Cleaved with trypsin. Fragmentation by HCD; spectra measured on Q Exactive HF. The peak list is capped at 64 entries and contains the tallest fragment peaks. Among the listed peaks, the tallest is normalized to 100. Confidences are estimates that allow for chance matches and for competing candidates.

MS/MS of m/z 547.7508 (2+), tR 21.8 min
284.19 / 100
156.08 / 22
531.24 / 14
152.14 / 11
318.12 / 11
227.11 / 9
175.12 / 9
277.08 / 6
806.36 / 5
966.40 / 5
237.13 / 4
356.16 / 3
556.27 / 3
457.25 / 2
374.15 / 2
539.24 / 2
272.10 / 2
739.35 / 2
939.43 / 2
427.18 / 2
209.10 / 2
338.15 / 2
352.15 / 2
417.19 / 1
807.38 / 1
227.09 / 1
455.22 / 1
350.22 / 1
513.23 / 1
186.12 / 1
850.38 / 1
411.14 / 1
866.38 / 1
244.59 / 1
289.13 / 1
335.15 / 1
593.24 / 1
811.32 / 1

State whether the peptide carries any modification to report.
Yes, list carbamidomethylation on C2.

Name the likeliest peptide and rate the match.
KC(cam)SYTVEAH
Posterior probability: 99%
Not ruled out: none in contention

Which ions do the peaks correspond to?
156.08 is y1, 227.11 is y2, 356.16 is y3, 455.22 is y4, 556.27 is y5, 806.36 is y7, 966.40 is y8, 289.13 is b2, 539.24 is b4, 739.35 is b6, 939.43 is b8, 209.10 is y2-H2O, 338.15 is y3-H2O, 272.10 is b2-NH3, 850.38 is b7-H2O, 352.15 is int. SYT, 411.14 is int. C(cam)SY